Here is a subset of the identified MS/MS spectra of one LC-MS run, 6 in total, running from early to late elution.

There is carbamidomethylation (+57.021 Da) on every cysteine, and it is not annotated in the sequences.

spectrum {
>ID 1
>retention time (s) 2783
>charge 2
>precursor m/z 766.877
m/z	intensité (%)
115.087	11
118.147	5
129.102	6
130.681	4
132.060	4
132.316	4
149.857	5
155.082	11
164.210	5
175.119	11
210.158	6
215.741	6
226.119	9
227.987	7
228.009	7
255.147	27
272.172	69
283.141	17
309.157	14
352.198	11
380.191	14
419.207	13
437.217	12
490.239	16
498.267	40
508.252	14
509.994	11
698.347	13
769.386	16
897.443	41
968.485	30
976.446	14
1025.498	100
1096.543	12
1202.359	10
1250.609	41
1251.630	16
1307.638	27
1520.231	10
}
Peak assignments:
175.119 y1 +R
272.172 y2 +P
498.267 y4 +PE
698.347 y6 +AE
769.386 y7 +A
897.443 y9 +GA
968.485 y10 +A
1025.498 y11 +G
1096.543 y12 +A
1250.609 y14 +PG
1307.638 y15 +G
226.119 b3 +AGP
283.141 b4 +G
380.191 b5 +P
437.217 b6 +G
508.252 b7 +A
255.147 y2-NH3
419.207 b6-H2O
490.239 b7-H2O
352.198 a5
155.082 internal GP
309.157 internal GPGP
Interpretation: AGPGPGAGAGAAAEPEPR
Match probability: 0.99

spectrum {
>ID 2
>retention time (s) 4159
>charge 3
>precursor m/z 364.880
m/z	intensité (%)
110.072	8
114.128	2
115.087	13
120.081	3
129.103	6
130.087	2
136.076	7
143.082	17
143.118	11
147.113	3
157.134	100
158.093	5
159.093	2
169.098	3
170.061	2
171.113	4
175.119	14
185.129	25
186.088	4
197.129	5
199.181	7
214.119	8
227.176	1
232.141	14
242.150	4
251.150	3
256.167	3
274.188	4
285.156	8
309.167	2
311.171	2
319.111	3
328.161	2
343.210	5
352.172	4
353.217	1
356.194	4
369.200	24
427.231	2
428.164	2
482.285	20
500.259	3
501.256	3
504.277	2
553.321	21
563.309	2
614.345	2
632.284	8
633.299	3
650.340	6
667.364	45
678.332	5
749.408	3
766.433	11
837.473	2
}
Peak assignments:
175.119 y1 +R
232.141 y2 +G
369.200 y3 +H
482.285 y4 +L
553.321 y5 +A
667.364 y6 +N
766.433 y7 +V
837.473 y8 +A
185.129 b2 +AI
256.167 b3 +A
158.093 y1-NH3
352.172 y3-NH3
650.340 y6-NH3
749.408 y7-NH3
157.134 a2
115.087 internal AA-CO
143.082 internal AA
143.118 internal AV-CO
171.113 internal AV
186.088 internal NA
214.119 internal VN
242.150 internal AAV
251.150 internal LH
285.156 internal AVN
356.194 internal AAVN
110.072 Imm-H
Interpretation: AIAAVNALHGR
Match probability: 0.99

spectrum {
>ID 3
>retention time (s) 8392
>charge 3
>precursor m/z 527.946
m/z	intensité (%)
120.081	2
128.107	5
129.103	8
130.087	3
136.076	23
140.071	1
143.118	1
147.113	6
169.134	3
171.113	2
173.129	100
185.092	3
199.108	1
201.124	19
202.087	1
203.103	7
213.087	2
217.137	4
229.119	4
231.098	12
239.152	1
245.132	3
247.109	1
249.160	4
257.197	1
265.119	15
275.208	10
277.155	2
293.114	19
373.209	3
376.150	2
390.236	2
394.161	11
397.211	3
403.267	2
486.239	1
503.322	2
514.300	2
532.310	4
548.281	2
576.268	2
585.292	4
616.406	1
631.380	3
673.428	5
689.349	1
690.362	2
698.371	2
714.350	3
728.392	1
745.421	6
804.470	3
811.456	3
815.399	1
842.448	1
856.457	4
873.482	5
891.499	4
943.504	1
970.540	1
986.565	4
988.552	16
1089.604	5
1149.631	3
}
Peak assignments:
147.113 y1 +K
275.208 y2 +K
390.236 y3 +D
503.322 y4 +L
616.406 y5 +L
673.428 y6 +G
804.470 y7 +M
891.499 y8 +S
988.552 y9 +P
1089.604 y10 +T
201.124 b2 +SI
129.103 y1-H2O
130.087 y1-NH3
257.197 y2-H2O
373.209 y3-NH3
873.482 y8-H2O
970.540 y9-H2O
576.268 b5-H2O
173.129 a2
143.118 internal GL-CO
171.113 internal GL
185.092 internal PS
199.108 internal TP
203.103 internal ET-CO
213.087 internal ET-H2O
229.119 internal LD
231.098 internal ET
249.160 internal IY-CO
265.119 internal YE-CO
277.155 internal IY
293.114 internal YE
376.150 internal YET-H2O
394.161 internal YET
486.239 internal PSMGL
136.076 Imm-Y
Interpretation: SIYETPSMGLLDKK
Match probability: 0.99

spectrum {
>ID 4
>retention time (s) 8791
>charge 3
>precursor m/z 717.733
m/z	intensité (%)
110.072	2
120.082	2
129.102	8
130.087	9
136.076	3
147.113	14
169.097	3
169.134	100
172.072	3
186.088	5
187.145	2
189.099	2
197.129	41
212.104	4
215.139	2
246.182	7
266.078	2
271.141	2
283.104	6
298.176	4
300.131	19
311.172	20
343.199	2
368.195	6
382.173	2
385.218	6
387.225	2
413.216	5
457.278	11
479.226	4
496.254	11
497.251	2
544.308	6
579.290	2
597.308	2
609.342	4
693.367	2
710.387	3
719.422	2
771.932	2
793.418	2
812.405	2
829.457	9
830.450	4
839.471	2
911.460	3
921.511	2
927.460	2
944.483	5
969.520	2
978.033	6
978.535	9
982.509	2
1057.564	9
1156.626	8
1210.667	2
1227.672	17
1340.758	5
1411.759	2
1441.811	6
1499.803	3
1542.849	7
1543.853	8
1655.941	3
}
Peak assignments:
147.113 y1 +K
246.182 y2 +V
457.278 y4 +PN
544.308 y5 +S
829.457 y7 +RE
944.483 y8 +D
1057.564 y9 +L
1156.626 y10 +V
1227.672 y11 +A
1340.758 y12 +I
1441.811 y13 +T
1542.849 y14 +T
771.932 y14++
1655.941 y15 +I
978.033 y18++ +NGQ
197.129 b2 +PV
311.172 b3 +N
368.195 b4 +G
496.254 b5 +Q
609.342 b6 +I
710.387 b7 +T
129.102 y1-H2O
130.087 y1-NH3
343.199 y3-NH3
927.460 y8-NH3
969.520 y18-NH3++
479.226 b5-NH3
793.418 b8-H2O
978.535 b10-NH3
169.134 a2
172.072 internal NG
186.088 internal GQ
187.145 internal IT-CO
212.104 internal PN
215.139 internal IT
271.141 internal VNG
300.131 internal NGQ
385.218 internal LDR
387.225 internal TTIA
413.216 internal NGQI
1543.853 y14 M+1
Interpretation: PVNGQITTIAVLDRESPNVK
Match probability: 0.99

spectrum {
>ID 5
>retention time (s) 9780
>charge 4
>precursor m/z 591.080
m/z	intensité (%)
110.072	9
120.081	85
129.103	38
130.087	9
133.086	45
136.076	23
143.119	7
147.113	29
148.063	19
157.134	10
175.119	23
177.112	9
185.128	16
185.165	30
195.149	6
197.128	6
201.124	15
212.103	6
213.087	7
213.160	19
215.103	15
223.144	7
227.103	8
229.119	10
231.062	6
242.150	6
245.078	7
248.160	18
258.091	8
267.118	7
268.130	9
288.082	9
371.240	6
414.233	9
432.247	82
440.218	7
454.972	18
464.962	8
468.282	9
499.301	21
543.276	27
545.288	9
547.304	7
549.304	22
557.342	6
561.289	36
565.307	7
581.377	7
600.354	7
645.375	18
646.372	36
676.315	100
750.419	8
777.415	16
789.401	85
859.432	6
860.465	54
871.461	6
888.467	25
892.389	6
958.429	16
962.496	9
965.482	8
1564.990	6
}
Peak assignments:
147.113 y1 +K
248.160 y2 +T
432.247 y4 +PS
561.289 y5 +E
676.315 y6 +D
789.401 y7 +L
888.467 y8 +V
197.128 b2 +VP
565.307 b5 +RPD
750.419 b7 +GK
962.496 b9 +PD
129.103 y1-H2O
130.087 y1-NH3
414.233 y4-H2O
543.276 y5-H2O
549.304 y10-NH3++
547.304 b5-H2O
Interpretation: VPRPDGKPDNLGLLVLDEPSTK selected as M+1
Match probability: 0.90

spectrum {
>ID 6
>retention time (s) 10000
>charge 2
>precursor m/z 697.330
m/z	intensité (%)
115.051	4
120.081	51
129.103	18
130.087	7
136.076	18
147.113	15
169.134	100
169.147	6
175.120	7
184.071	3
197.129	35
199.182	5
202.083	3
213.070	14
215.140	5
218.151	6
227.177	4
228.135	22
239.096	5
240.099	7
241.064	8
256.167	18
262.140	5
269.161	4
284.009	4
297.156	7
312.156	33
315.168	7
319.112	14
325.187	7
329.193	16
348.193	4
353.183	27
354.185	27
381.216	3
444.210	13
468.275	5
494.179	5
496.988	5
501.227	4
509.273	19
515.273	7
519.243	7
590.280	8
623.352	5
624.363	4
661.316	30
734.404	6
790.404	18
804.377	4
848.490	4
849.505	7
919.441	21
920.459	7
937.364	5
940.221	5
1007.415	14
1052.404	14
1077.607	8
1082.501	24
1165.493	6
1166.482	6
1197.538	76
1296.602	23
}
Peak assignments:
175.120 y1 +R
329.193 y3 +GP
515.273 y4 +W
790.404 y6 +FQ
919.441 y7 +E
1082.501 y8 +Y
1197.538 y9 +D
1296.602 y10 +V
197.129 b2 +PV
312.156 b3 +D
169.134 a2
120.081 Imm-F
136.076 Imm-Y
Interpretation: PVDYEFQWGPR
Match probability: 0.99

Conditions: The sample is from Homo sapiens. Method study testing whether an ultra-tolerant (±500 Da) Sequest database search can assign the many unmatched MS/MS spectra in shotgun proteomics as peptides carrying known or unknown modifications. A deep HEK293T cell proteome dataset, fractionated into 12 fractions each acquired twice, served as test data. Recorded for this sample: strain: HEK293T; material: cells; method: Q Exactive, data-dependent MS/MS. How were the ions fragmented? By HCD.